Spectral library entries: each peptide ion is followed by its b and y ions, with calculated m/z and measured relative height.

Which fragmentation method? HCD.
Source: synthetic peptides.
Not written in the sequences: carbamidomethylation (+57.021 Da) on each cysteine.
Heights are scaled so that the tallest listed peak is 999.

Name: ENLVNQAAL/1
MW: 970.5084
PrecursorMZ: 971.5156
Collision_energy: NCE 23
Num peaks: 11
244.093 50 b2
357.177 210 b3
402.235 140 y4
456.245 150 b4
516.278 639 y5
570.288 200 b5
615.346 80 y6
698.347 519 b6
728.430 100 y7
769.384 999 b7
840.421 869 b8

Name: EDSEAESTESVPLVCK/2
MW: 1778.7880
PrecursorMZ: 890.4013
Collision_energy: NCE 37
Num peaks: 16
147.113 60 y1
245.077 140 b2
307.143 699 y2
332.109 130 b3
406.212 320 y3
461.151 30 b4
519.296 50 y4
532.189 40 b5
616.349 999 y5
661.231 30 b6
715.417 40 y6
802.449 50 y7
931.492 40 y8
1032.539 50 y9
1119.571 60 y10
1319.651 20 y12

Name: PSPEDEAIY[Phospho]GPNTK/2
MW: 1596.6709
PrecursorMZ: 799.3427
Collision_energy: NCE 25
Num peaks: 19
147.113 10 y1
185.092 50 b2
411.187 20 b4
459.256 20 y4
516.278 110 y5
526.214 50 b5
655.257 40 b6
707.300 999 y12++
726.294 60 b7
750.816 110 y13++
759.307 150 y6
839.378 20 b8
872.391 70 y7
943.428 150 y8
1072.471 60 y9
1082.408 40 b9
1139.429 10 b10
1187.498 60 y10
1413.593 60 y12

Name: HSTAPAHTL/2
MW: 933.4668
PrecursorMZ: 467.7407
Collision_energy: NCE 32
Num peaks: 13
132.102 130 y1
225.098 619 b2
233.150 320 y2
283.140 120 b6++
351.670 589 b7++
370.208 230 y3
397.183 190 b4
402.193 390 b8++
538.298 400 y5
565.273 999 b6
609.336 310 y6
702.332 120 b7
797.415 230 y8

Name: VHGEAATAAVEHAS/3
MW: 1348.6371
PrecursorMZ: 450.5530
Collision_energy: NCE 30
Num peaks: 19
106.050 280 y1
177.087 90 y2
237.135 390 b2
271.632 130 y5++
294.156 60 b3
307.151 60 y6++
314.146 619 y3
333.664 120 b7++
423.199 100 b4
443.188 719 y4
494.236 490 b5
542.257 759 y5
565.273 849 b6
613.294 999 y6
666.321 440 b7
684.331 440 y7
737.358 390 b8
785.379 100 y8
808.395 120 b9

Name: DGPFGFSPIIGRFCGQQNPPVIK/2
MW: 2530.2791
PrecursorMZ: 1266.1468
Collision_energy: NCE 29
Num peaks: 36
147.113 30 y1
260.197 50 y2
270.108 40 b3
456.318 70 y4
474.198 50 b5
553.371 999 y5
621.267 100 b6
667.414 120 y6
708.299 100 b7
795.472 30 y7
868.914 20 b16++
912.501 120 y16++
918.436 40 b9
932.944 30 b17++
956.017 60 y17++
980.552 30 y9
989.965 80 b18++
1029.551 40 y18++
1031.520 50 b10
1038.491 30 b19++
1058.062 70 y19++
1087.018 30 b20++
1136.552 80 b21++
1140.583 20 y10
1180.123 60 y21++
1193.094 40 b22++
1208.633 729 y22++
1244.642 50 b12
1287.651 20 y11
1391.711 30 b13
1500.774 90 y13
1613.858 20 y14
1736.821 20 b16
1823.995 60 y16
1864.880 90 b17
1978.923 230 b18

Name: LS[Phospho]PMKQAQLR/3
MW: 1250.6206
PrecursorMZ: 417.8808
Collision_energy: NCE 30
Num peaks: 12
175.119 240 y1
281.090 190 b2
288.203 210 y2
372.230 280 y6++
416.262 210 y3
437.750 230 y7++
486.276 430 y8++
487.299 699 y4
569.776 20 y9++
615.357 999 y5
743.452 839 y6
874.493 350 y7